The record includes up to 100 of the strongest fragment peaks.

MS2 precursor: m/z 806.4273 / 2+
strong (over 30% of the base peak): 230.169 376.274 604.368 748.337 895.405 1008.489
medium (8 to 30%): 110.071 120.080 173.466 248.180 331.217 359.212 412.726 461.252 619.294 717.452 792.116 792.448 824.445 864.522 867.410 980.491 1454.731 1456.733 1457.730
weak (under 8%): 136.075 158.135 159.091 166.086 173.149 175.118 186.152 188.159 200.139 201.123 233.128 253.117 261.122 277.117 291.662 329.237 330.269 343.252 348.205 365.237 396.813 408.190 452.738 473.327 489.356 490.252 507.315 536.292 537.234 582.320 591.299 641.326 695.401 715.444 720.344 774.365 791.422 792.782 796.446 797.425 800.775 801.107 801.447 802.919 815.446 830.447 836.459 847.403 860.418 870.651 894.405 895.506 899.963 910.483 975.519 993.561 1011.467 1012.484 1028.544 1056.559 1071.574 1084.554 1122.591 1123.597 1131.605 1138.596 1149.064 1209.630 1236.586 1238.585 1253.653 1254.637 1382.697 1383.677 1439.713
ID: [TMT6plex]-EMEEFIPMK[TMT6plex] - almost certain, 99%
Matched intensity: 54% | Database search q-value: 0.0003 | Source protein: Putative phosphatidylinositol transporter protein (CTHT_0017550, G0S2K5) | Residues: 336-344 | Species: Chaetomium thermophilum | Order not shown by the fragments: none
Interpreted peaks:
m/z 604.368: y3
m/z 895.405: b5
m/z 1008.489: b6
m/z 230.169: whole tag
m/z 748.337: b4
m/z 376.274: y1
m/z 359.212: b1
m/z 120.080: imm F
m/z 619.294: b3
m/z 717.452: y4
m/z 864.522: y5
m/z 867.410: a5
m/z 331.217: a1
m/z 980.491: a6
m/z 490.252: b2
m/z 993.561: y6
m/z 797.425: prec-H2O++
m/z 720.344: a4
m/z 591.299: a3
m/z 1253.653: y8
m/z 507.315: y2
m/z 277.117: internal EF
m/z 1236.586: b8

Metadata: Species of origin: Thermochaetoides thermophila. Experimental condition: strain: CGMCC 3.17990; material: mycelium; medium: CCM medium; time: 3 days growth; temperature: 30, 50 and 55 °C mixed in one TMT set; fraction: 13. Cleaved with trypsin. Run on Q Exactive Plus, fragmented with HCD.